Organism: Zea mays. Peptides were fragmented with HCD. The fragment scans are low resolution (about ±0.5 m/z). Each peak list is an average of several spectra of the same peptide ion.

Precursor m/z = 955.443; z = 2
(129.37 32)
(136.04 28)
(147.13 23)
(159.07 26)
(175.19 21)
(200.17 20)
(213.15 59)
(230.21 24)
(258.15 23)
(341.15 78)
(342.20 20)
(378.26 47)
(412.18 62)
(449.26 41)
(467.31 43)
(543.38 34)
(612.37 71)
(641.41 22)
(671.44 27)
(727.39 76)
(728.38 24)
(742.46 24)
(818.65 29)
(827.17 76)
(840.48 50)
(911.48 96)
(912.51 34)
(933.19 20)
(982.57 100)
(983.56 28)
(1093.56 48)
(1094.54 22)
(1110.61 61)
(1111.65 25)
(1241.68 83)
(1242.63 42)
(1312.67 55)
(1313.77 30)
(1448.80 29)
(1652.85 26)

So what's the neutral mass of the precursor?
(m/z − 1.00728) × 2 = 1908.871 Da.

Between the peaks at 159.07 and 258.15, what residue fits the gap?
Here the gap is 99.08, a match for valine (V) with its residue mass of 99.07.

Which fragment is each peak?
147.13 -> y_1, 378.26 -> y_3, 449.26 -> y_4, 612.37 -> y_5, 727.39 -> y_6, 840.48 -> y_7, 911.48 -> y_8, 982.57 -> y_9, 1110.61 -> y_10, 1241.68 -> y_11, 1312.67 -> y_12, 1652.85 -> y_15, 827.17 -> y_15²⁺, 159.07 -> b_2, 258.15 -> b_3, 200.17 -> y_2-H2O, 1093.56 -> y_10-NH3, 230.21 -> a_3, 641.41 -> a_7, 136.04 -> imm. Y, 728.38 -> y_6 isotope, 912.51 -> y_8 isotope, 983.56 -> y_9 isotope, 1094.54 -> y_10-NH3 isotope, 1111.65 -> y_10 isotope, 1242.63 -> y_11 isotope, 1313.77 -> y_12 isotope

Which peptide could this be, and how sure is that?
TGVPDQAMQAAIDYAC(cam)AK
Estimated confidence: very high, 99%

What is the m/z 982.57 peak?
The ion observed at m/z 982.57 is y_9. It represents the last 9 residues (AAIDYACAK), charge 1+.

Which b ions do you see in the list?
b2 and b3.

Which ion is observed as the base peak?
That peak, m/z 982.57, is y_9: the last 9 residues (AAIDYACAK), charge 1+.

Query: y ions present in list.
y1, y3, y4, y5, y6, y7, y8, y9, y10, y11, y12 and y15.